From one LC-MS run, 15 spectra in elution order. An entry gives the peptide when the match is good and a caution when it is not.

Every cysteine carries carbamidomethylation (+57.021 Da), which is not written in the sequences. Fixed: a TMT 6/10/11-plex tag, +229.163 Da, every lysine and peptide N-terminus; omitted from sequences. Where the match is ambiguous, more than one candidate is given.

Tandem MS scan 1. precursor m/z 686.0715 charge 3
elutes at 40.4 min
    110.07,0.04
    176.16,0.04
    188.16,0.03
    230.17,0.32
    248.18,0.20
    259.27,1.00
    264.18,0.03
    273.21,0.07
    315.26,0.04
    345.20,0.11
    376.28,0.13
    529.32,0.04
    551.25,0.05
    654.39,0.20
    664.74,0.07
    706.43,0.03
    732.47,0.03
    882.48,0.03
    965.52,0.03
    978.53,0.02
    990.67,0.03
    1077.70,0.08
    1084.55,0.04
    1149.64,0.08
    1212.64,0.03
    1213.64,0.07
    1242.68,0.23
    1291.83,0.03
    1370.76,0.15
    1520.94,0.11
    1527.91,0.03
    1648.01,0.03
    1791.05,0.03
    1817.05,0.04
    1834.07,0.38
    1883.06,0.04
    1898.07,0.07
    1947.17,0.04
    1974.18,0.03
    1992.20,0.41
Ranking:
- N[Deamidated]TM[Oxidation]ATTLSGTVKK (confidence 75%)
- anything else (confidence 25%)
Peak identities:
- 376.28: y1
- 990.67: y5
- 1077.70: y6
- 1291.83: y8
- 732.47: y10(2+)
- 345.20: b1
- 1648.01: y12-CH4SO
- 664.74: parent-CH4SO(3+)
- 230.17: tag ion

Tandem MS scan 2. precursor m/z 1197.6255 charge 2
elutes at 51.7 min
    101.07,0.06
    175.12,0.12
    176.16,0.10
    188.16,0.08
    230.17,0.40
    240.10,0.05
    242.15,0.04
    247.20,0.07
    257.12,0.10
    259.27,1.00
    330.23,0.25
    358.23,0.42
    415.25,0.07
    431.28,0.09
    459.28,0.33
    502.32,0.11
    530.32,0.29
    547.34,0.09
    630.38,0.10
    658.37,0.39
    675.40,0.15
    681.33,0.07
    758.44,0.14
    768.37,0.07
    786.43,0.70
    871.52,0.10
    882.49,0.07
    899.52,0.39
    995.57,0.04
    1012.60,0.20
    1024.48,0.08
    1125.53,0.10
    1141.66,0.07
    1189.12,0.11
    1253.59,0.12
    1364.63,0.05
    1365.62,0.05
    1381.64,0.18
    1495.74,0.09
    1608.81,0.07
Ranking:
- QTAQQLIQQTQQSSQQYR isolated at M+1 (confidence 98%)
Share of listed intensity explained: 72%; Protein's organism: Bacillus subtilis; Residues the ladder does not order: S14-Y17
Peak identities:
- 175.12: y1
- 681.33: y5
- 768.37: y6
- 1024.48: y8
- 1125.53: y9
- 1253.59: y10
- 1381.64: y11
- 358.23: b1
- 459.28: b2
- 530.32: b3
- 658.37: b4
- 786.43: b5
- 899.52: b6
- 1012.60: b7
- 1364.63: y11-NH3
- 882.49: b6-NH3
- 995.57: b7-NH3
- 330.23: a1
- 431.28: a2
- 502.32: a3
- 630.38: a4
- 758.44: a5
- 871.52: a6
- 242.15: int(QL)
- 257.12: int(QQ)
- 101.07: Imm-Q
- 230.17: tag ion
- 1365.62: y11-NH3 M+1

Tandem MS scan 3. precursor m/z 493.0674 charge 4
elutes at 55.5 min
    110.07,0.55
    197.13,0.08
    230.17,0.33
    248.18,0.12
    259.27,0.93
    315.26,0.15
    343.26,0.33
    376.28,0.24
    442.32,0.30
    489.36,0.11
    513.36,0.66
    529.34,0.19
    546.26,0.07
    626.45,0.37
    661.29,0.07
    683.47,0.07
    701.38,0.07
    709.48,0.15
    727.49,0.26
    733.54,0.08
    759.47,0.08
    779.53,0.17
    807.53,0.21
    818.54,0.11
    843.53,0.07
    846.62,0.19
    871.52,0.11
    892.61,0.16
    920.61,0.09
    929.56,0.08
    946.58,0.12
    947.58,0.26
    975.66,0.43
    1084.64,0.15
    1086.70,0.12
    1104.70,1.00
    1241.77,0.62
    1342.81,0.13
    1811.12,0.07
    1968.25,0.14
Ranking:
- IVALTHEELKK isolated at M+1 (confidence 99%)
Share of listed intensity explained: 64%; Protein's organism: Bacillus subtilis; Residues the ladder does not order: none
Peak identities:
- 376.28: y1
- 733.54: y2
- 846.62: y3
- 975.66: y4
- 1104.70: y5
- 1241.77: y6
- 1342.81: y7
- 343.26: b1
- 442.32: b2
- 513.36: b3
- 626.45: b4
- 727.49: b5
- 1086.70: y5-H2O
- 709.48: b5-H2O
- 315.26: a1
- 1968.25: parent
- 110.07: Imm-H
- 230.17: tag ion

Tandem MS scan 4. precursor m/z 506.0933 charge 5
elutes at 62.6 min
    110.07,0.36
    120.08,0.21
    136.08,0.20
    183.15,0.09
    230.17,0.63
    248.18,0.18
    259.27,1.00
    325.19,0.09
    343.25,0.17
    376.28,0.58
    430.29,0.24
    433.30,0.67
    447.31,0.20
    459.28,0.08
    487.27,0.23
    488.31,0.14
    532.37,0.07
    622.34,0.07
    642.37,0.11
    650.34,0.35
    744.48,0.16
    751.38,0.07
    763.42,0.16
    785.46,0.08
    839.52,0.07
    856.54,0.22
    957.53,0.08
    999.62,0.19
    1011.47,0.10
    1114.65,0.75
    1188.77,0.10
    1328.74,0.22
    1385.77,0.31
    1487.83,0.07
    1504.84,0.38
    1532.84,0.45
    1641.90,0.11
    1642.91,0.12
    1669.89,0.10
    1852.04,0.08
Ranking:
- ISPDKDVDGFHPLNVGK isolated at M+1 (confidence 99%)
Share of listed intensity explained: 64%; Protein's organism: Bacillus subtilis; Residues the ladder does not order: P3-D4, V7-D8, P12-N14
Peak identities:
- 376.28: y1
- 433.30: y2
- 532.37: y3
- 856.54: y6
- 343.25: b1
- 430.29: b2
- 642.37: b4
- 999.62: b5
- 1114.65: b6
- 1328.74: b8
- 1385.77: b9
- 1532.84: b10
- 1669.89: b11
- 839.52: y6-NH3
- 1504.84: a10
- 1641.90: a11
- 325.19: int(PLN)
- 110.07: Imm-H
- 120.08: Imm-F
- 230.17: tag ion
- 1642.91: a11 M+1

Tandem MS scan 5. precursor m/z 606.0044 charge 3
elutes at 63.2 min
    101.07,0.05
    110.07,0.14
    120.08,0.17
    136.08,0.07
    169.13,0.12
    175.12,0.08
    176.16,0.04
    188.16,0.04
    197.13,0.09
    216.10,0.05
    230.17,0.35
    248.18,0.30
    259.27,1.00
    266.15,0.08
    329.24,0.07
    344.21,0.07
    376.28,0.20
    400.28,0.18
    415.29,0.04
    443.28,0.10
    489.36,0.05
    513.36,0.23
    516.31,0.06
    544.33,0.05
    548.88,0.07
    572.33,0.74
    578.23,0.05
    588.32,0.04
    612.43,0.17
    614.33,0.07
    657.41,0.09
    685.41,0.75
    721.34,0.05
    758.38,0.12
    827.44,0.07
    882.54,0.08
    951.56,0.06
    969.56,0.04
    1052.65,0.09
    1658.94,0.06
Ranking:
- VAIVPGSGFGSPENVR isolated at M+1 (confidence 90%)
Share of listed intensity explained: 23%; Protein's organism: Bacillus subtilis; Residues the ladder does not order: P5-F9, G10-S11, P12-V15
Peak identities:
- 175.12: y1
- 614.33: y5
- 758.38: y7
- 329.24: b1
- 400.28: b2
- 513.36: b3
- 612.43: b4
- 120.08: Imm-F
- 230.17: tag ion

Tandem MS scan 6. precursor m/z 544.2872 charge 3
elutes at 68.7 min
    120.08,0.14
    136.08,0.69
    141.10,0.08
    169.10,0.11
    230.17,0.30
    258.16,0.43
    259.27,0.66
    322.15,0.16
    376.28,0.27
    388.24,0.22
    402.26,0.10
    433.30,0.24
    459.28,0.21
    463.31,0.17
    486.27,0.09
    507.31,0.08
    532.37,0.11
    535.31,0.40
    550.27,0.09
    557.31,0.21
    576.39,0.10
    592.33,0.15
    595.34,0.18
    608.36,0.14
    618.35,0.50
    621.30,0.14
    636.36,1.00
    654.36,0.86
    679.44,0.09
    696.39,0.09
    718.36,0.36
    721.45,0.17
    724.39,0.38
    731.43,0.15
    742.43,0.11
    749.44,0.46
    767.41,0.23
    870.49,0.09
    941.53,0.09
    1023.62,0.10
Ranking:
- SAFTLYPAIDM[Oxidation]R isolated at M+1 (confidence 99%)
Share of listed intensity explained: 67%; Protein's organism: Bacillus subtilis; Residues the ladder does not order: S1-A2, I9-D10, M11-R12
Peak identities:
- 322.15: y2
- 550.27: y4
- 621.30: y5
- 718.36: y6
- 388.24: b2
- 535.31: b3
- 636.36: b4
- 749.44: b5
- 258.16: y2-CH4SO
- 486.27: y4-CH4SO
- 557.31: y5-CH4SO
- 654.36: y6-CH4SO
- 618.35: b4-H2O
- 731.43: b5-H2O
- 507.31: a3
- 608.36: a4
- 721.45: a5
- 141.10: int(PA-CO)
- 169.10: int(PA)
- 120.08: Imm-F
- 136.08: Imm-Y
- 230.17: tag ion

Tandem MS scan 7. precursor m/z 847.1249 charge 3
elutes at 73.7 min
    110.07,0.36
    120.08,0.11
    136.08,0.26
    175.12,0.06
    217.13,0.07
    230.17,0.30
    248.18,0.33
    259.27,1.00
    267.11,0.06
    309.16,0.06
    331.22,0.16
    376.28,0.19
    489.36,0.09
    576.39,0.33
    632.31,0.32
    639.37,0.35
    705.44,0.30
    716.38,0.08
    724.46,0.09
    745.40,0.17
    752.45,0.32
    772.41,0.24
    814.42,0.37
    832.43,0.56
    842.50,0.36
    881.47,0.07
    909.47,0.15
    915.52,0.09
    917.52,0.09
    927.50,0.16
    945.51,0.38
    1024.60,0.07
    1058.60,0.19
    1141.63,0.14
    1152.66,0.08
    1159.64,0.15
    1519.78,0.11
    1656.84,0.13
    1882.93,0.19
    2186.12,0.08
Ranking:
- EGTDLSIITYGAM[Oxidation]VHESLK isolated at M+1 (confidence 98%)
Share of listed intensity explained: 59%; Protein's organism: Bacillus subtilis; Residues the ladder does not order: E1-D4, Y10-V14
Peak identities:
- 376.28: y1
- 489.36: y2
- 576.39: y3
- 705.44: y4
- 842.50: y5
- 632.31: b4
- 745.40: b5
- 832.43: b6
- 945.51: b7
- 1058.60: b8
- 1159.64: b9
- 1024.60: y7-CH4SO
- 1152.66: y9-CH4SO
- 814.42: b6-H2O
- 927.50: b7-H2O
- 1141.63: b9-H2O
- 331.22: a1
- 917.52: a7
- 267.11: int(HE)
- 110.07: Imm-H
- 136.08: Imm-Y
- 230.17: tag ion

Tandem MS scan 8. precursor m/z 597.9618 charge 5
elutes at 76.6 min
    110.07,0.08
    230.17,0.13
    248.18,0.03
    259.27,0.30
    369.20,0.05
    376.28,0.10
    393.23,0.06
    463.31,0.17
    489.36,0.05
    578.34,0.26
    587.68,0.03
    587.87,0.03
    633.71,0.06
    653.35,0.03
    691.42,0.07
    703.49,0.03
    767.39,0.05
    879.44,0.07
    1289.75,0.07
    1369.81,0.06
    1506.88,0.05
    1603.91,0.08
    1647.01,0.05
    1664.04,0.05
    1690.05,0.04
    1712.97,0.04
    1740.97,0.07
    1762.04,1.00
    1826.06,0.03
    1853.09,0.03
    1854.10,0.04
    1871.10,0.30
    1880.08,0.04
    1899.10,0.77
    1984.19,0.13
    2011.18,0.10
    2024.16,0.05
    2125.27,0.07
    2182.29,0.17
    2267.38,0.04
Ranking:
- YPVIKDDKDHILGIIN[Deamidated]SK (confidence 99%)
Mass error: +0.1 ppm; Share of listed intensity explained: 70%; Protein's organism: Bacillus subtilis; Residues the ladder does not order: P2-D6
Peak identities:
- 376.28: y1
- 463.31: y2
- 578.34: y3
- 691.42: y4
- 393.23: b1
- 587.87: b6(2+)
- 1289.75: b7
- 1647.01: b8
- 1762.04: b9
- 1899.10: b10
- 633.71: b10(3+)
- 2125.27: b12
- 2182.29: b13
- 1871.10: a10
- 110.07: Imm-H
- 230.17: tag ion

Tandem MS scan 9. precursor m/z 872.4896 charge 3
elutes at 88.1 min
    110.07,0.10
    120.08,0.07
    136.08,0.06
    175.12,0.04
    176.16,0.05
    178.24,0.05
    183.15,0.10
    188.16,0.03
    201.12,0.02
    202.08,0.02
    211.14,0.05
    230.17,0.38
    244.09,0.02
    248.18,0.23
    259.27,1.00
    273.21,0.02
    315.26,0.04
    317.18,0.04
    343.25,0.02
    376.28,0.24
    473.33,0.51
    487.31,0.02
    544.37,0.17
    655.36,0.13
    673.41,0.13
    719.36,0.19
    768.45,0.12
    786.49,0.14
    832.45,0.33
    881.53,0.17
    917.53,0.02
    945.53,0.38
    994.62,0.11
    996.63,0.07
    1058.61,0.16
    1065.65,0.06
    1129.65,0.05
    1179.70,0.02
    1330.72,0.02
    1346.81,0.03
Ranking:
- M[Oxidation]LGGDLLLANSSSNPILEAPK isolated at M+1 (confidence 98%)
Share of listed intensity explained: 66%; Protein's organism: Bacillus subtilis; Residues the ladder does not order: M1-D5, N10-S11, S12-N14, P15-I16
Peak identities:
- 376.28: y1
- 473.33: y2
- 544.37: y3
- 673.41: y4
- 786.49: y5
- 996.63: y7
- 719.36: b5
- 832.45: b6
- 945.53: b7
- 1058.61: b8
- 1129.65: b9
- 1330.72: b11
- 1179.70: y9-H2O
- 655.36: b5-CH4SO
- 768.45: b6-CH4SO
- 881.53: b7-CH4SO
- 994.62: b8-CH4SO
- 1065.65: b9-CH4SO
- 917.53: a7
- 183.15: int(PI-CO)
- 202.08: int(NS)
- 211.14: int(PI)
- 230.17: tag ion

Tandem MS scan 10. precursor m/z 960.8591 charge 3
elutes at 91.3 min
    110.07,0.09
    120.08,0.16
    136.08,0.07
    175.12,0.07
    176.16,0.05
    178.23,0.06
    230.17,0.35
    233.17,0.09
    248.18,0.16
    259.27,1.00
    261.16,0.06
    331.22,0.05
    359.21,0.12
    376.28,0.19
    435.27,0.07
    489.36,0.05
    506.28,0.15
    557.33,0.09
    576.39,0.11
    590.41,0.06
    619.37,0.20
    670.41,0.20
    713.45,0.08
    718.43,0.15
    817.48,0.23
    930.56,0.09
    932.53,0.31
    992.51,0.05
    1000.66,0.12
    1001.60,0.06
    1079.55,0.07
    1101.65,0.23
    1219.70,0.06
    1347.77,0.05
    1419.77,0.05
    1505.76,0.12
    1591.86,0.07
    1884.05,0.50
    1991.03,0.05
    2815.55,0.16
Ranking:
- EFIVVDPM[Oxidation]LATGGSAVEAIHSLK, carrying a sodium ion in place of a proton (+21.982 Da) at an undetermined site (confidence 90%)
Protein's organism: Bacillus subtilis
Peak identities:
- 376.28: y1
- 489.36: y2
- 576.39: y3
- 713.45: y4
- 1419.77: y12
- 1591.86: y14
- 359.21: b1
- 506.28: b2
- 619.37: b3
- 718.43: b4
- 932.53: b6
- 1991.03: b18-CH4SO
- 331.22: a1
- 110.07: Imm-H
- 120.08: Imm-F
- 230.17: tag ion

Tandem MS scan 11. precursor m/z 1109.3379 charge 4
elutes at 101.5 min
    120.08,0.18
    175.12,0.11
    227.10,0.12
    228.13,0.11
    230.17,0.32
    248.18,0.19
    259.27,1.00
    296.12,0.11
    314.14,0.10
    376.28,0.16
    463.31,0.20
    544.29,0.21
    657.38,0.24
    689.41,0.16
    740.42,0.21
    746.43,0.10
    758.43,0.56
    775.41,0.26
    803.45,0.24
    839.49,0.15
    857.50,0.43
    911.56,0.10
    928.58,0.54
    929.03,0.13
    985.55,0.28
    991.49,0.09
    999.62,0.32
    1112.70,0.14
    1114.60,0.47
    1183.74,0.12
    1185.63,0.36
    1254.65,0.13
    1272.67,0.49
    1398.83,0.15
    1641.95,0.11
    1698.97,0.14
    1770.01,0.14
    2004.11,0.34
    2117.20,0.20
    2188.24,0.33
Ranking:
- GQELTVQEASPESFEGVN[Deamidated]IALFSAGGSVSQALAPEAVKR isolated at M+1 (confidence 45%)
- GQELTVQEASPESFEGVNIALFSAGGSVSQALAPEAVKR isolated at M+2 (confidence 40%)
Protein's organism: Bacillus subtilis
Peak identities (best match):
- 175.12: y1
- 928.58: y6
- 999.62: y7
- 1112.70: y8
- 1183.74: y9
- 1398.83: y11
- 1641.95: y14
- 1698.97: y15
- 1770.01: y16
- 929.03: y17(2+)
- 2004.11: y18
- 2117.20: y19
- 2188.24: y20
- 544.29: b3
- 657.38: b4
- 758.43: b5
- 857.50: b6
- 985.55: b7
- 1114.60: b8
- 1185.63: b9
- 1272.67: b10
- 911.56: y6-NH3
- 740.42: b5-H2O
- 839.49: b6-H2O
- 1254.65: b10-H2O
- 227.10: int(PE)
- 228.13: int(VQ)
- 296.12: int(SPE-H2O)
- 314.14: int(SPE)
- 120.08: Imm-F
- 230.17: tag ion

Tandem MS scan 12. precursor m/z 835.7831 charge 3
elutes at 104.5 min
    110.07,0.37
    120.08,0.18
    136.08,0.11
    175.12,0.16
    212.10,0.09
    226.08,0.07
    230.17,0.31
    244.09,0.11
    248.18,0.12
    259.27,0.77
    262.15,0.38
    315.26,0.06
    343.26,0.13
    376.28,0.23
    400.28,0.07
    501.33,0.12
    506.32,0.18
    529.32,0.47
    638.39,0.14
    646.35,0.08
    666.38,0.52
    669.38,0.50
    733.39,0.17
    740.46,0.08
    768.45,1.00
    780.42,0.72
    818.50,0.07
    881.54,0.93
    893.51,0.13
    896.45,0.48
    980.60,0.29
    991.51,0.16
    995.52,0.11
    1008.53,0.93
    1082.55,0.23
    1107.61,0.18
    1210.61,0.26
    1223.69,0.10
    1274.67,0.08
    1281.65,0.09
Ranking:
- IYYVIVNEAGASVYSASELAR isolated at M+1 (confidence 99%)
Share of listed intensity explained: 50%; Protein's organism: Bacillus subtilis; Residues the ladder does not order: N7-E8, G10-A11, A16-A20
Peak identities:
- 175.12: y1
- 646.35: y6
- 733.39: y7
- 896.45: y8
- 995.52: y9
- 1082.55: y10
- 1210.61: y12
- 1281.65: y13
- 343.26: b1
- 506.32: b2
- 669.38: b3
- 768.45: b4
- 881.54: b5
- 980.60: b6
- 1223.69: b8
- 991.51: y19-NH3(2+)
- 315.26: a1
- 740.46: a4
- 226.08: int(NE-H2O)
- 244.09: int(NE)
- 136.08: Imm-Y
- 230.17: tag ion

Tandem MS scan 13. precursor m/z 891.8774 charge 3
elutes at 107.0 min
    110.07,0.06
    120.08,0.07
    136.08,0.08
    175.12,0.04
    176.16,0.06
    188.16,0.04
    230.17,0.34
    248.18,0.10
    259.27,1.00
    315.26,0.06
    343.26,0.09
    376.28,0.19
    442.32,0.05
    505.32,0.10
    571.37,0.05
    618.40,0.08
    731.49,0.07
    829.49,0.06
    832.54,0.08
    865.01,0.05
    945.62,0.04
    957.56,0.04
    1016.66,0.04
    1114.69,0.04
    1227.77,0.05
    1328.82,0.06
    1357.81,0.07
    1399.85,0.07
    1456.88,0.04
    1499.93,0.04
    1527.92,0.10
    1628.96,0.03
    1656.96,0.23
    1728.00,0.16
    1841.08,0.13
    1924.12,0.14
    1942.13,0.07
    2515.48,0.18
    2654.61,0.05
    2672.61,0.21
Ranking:
- LVEEGKLTAQEALTLIEK isolated at M+1 (confidence 99%)
Share of listed intensity explained: 56%; Protein's organism: Bacillus subtilis; Residues the ladder does not order: E4-K6
Peak identities:
- 376.28: y1
- 505.32: y2
- 618.40: y3
- 731.49: y4
- 832.54: y5
- 945.62: y6
- 1016.66: y7
- 343.26: b1
- 442.32: b2
- 571.37: b3
- 1114.69: b6
- 1227.77: b7
- 1328.82: b8
- 1399.85: b9
- 1527.92: b10
- 1656.96: b11
- 1728.00: b12
- 1841.08: b13
- 1942.13: b14
- 1924.12: b14-H2O
- 315.26: a1
- 1499.93: a10
- 1628.96: a11
- 2672.61: parent
- 230.17: tag ion

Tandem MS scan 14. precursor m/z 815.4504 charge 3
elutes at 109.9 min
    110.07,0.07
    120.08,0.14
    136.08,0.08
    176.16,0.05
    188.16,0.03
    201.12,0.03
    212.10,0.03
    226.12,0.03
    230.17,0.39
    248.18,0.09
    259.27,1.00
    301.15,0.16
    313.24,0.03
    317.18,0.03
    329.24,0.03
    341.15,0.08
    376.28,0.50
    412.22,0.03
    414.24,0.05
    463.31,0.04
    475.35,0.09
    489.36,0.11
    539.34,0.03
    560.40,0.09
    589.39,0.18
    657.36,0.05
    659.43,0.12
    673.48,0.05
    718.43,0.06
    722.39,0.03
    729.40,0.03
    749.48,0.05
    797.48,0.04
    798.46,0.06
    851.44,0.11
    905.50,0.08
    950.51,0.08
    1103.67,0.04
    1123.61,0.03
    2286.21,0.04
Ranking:
- SYLEEVINETLSSPLYK isolated at M+1 (confidence 85%)
- anything else (confidence 15%)
Share of listed intensity explained: 30%; Protein's organism: Bacillus subtilis; Residues the ladder does not order: S1-E4, I7-S13, P14-L15
Peak identities:
- 376.28: y1
- 539.34: y2
- 749.48: y4
- 722.39: b4
- 851.44: b5
- 950.51: b6
- 136.08: Imm-Y
- 230.17: tag ion

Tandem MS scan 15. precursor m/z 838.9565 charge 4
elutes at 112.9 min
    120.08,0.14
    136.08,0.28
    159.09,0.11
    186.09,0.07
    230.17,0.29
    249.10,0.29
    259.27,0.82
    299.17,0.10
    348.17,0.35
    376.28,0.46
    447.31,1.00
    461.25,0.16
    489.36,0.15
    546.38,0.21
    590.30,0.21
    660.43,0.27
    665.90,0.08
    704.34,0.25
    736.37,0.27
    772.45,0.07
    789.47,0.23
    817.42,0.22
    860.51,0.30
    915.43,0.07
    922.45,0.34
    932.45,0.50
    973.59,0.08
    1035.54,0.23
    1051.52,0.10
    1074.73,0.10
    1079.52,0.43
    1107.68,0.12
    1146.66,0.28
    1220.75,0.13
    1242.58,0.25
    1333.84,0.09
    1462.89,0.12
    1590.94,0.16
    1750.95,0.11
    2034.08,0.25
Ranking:
- N[Deamidated]YIDWLVALPWTDETDDKLDLK isolated at M+1 (confidence 70%)
- anything else (confidence 30%)
Peak identities:
- 376.28: y1
- 489.36: y2
- 1074.73: y5
- 1750.95: y11
- 2034.08: y13
- 736.37: b4
- 922.45: b5
- 1035.54: b6
- 136.08: Imm-Y
- 159.09: Imm-W
- 230.17: tag ion

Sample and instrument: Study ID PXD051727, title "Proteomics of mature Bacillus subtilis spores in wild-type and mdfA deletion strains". Sample from Bacillus subtilis PY79. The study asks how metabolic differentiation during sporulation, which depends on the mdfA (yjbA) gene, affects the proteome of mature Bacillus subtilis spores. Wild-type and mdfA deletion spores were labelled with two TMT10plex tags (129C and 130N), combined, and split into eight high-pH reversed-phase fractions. Conditions of this sample: strain: PY79; material: mature spores; extract: high pH reversed-phase peptide fraction; fraction: 5. Proteins were proteolysed with trypsin. Spectra were acquired on Orbitrap Fusion.